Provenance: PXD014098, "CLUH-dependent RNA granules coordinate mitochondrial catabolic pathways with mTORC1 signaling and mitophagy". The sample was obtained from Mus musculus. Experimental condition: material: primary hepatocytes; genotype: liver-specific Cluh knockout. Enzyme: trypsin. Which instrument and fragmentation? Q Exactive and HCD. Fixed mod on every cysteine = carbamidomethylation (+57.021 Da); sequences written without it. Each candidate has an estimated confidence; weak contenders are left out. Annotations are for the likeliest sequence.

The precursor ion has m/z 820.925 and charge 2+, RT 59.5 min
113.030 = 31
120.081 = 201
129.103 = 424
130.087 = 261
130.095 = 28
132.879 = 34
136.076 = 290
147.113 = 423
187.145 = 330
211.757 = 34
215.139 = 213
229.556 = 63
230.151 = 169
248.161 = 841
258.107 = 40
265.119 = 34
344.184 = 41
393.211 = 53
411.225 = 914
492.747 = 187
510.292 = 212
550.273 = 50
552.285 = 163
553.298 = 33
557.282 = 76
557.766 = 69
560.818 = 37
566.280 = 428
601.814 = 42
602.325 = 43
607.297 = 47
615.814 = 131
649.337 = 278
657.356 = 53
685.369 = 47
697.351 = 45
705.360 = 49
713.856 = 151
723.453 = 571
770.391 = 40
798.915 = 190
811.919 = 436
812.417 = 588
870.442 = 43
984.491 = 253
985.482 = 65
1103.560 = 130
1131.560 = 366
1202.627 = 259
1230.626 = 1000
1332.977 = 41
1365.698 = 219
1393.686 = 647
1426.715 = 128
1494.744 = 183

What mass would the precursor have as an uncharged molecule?
1639.835 Da, which is the difference m/z − 1.00728 multiplied by 2.

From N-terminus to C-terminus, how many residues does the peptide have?
The peptide is 14 residues long.

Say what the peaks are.
147.113	y1
248.161	y2
411.225	y3
510.292	y4
657.356	y5
649.337	y11++
1426.715	y12
713.856	y12++
770.391	y13++
215.139	b2
344.184	b3
685.369	b6
870.442	b8
984.491	b9
492.747	b9++
1131.560	b10
566.280	b10++
1230.626	b11
615.814	b11++
1393.686	b12
697.351	b12++
1494.744	b13
129.103	y1-H2O
130.087	y1-NH3
230.151	y2-H2O
393.211	y3-H2O
557.282	b10-H2O++
557.766	b10-NH3++
607.297	b11-NH3++
187.145	a2
1103.560	a10
1202.627	a11
1365.698	a12
811.919	p-H2O++
812.417	p-NH3++
258.107	internal EQ
265.119	internal YT
120.081	imm F
136.076	imm Y

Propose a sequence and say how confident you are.
TIEQGRNANFVYTK
Probability correct: 99%

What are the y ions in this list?
y1, y2, y3, y4, y5, y11, y12 and y13.